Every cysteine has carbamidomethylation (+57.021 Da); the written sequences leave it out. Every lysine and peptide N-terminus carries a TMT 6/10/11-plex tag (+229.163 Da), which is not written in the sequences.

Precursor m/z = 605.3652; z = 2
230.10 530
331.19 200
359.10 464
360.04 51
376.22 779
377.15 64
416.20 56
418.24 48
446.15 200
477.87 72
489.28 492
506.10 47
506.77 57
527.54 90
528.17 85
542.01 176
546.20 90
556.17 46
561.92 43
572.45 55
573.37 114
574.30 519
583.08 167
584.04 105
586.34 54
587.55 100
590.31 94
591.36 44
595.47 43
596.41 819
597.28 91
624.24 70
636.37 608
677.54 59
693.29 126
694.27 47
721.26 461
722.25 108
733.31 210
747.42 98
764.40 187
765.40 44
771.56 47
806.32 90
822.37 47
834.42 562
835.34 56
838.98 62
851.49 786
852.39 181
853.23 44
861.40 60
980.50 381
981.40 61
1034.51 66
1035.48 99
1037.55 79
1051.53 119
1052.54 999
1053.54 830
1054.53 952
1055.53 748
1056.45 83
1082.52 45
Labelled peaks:
y(1) +K: 376.22
y(2) +I: 489.28
y(3) +F: 636.37
y(5) +GE: 822.37
b(4): 574.30
b(5) +F: 721.26
b(6) +I: 834.42
y(4)-H2O: 747.42
b(4)-H2O: 556.17
a(5): 693.29
p-H2O++: 596.41
y(1) iso1: 377.15
b(5) iso1: 722.25
b(6) iso1: 835.34
Likeliest peptide: GTGEFIK
Reliability: very strong
Modified residues: only the fixed ones
Elemental formula: C50[13C]8H94N10[15N]2O15
Calculated mass: 1208.7171 Da
Matched intensity: 34%
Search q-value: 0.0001
Protein: Chloride channel CLIC-like protein 1 (CLCC1, Q96S66)
Species: Homo sapiens
Measured neutral mass: 1208.716 Da

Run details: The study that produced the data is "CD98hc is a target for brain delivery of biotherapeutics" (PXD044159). Source species: Homo sapiens. Proteins were digested with trypsin. Precursors were fragmented using CID; instrument: Orbitrap Fusion. Fragments were measured at unit resolution, so match them within 0.5 m/z.